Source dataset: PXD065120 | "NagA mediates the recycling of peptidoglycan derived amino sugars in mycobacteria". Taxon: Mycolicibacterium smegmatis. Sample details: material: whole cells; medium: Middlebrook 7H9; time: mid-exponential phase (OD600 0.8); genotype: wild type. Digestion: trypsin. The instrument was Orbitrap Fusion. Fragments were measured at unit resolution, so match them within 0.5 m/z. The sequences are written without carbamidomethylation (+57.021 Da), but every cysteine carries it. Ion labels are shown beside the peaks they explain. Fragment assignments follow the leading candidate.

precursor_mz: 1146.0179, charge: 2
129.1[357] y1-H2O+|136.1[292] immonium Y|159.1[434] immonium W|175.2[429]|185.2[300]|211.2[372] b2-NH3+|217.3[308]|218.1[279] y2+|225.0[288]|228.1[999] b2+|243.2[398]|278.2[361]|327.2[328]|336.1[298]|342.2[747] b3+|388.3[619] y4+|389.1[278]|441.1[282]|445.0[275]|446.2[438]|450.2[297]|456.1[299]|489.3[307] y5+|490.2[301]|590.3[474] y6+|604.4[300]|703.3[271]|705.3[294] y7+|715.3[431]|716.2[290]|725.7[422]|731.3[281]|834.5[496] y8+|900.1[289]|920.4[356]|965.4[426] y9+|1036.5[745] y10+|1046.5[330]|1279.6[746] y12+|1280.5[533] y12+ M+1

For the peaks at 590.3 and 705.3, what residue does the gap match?
The match is aspartate (D): gap 115.0, residue mass 115.0.

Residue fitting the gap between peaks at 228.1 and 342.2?
Taking the difference yields 114.1, in agreement with asparagine (N), residue mass 114.0.

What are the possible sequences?
VQNYGDTAYGWAMEDTTGIAK (confidence 99%)

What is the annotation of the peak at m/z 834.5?
The peak at m/z 834.5 is assigned to y8+, which represents the last 8 residues (EDTTGIAK), charge 1+.

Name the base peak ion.
Peak m/z 228.1 -> b2+: the first 2 residues (VQ), charge 1+.

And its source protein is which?
Pyridine nucleotide-disulfide oxidoreductase dimerization region (gorA, I7G0D4), residues 377 to 397.